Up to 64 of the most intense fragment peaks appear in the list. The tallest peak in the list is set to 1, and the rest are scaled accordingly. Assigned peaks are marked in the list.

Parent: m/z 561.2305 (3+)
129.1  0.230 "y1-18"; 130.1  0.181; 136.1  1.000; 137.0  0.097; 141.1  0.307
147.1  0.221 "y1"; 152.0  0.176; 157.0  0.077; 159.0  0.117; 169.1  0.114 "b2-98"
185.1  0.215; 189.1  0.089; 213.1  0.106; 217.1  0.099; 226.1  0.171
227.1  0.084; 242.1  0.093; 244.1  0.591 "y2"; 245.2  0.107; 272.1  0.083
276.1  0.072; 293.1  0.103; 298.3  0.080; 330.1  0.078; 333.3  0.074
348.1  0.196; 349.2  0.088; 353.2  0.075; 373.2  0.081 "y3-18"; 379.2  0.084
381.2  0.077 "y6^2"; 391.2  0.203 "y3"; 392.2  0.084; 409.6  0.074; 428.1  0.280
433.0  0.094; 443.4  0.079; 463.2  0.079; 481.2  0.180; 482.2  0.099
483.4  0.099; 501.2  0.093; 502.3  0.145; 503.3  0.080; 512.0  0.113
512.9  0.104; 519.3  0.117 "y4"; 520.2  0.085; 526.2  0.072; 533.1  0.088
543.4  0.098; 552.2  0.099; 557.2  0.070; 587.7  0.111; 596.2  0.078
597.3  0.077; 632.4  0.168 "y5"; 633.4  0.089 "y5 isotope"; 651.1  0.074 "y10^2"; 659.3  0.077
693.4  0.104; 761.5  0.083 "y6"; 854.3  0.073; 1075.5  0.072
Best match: S[Phospho]VDKS[Phospho]DEELQFPK, 0.99
Modified residues: phosphorylation on S1 and phosphorylation on S5 | Calculated monoisotopic mass: 1680.6685 Da | Precursor mass error: +0.7 ppm | Matched intensity: 24% | Bonds covered: 7 of 12 | Protein match: Protein spire homolog 1 (Spire1, Q52KF3) | Location: 520-532 | Measured neutral mass: 1680.670 Da | Residues whose order the peaks leave open: S1-D3, K4-E7

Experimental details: Sample: Mus musculus. What were the spectra measured on? Orbitrap Fusion Lumos. The fragment scans are low resolution (about ±0.5 m/z).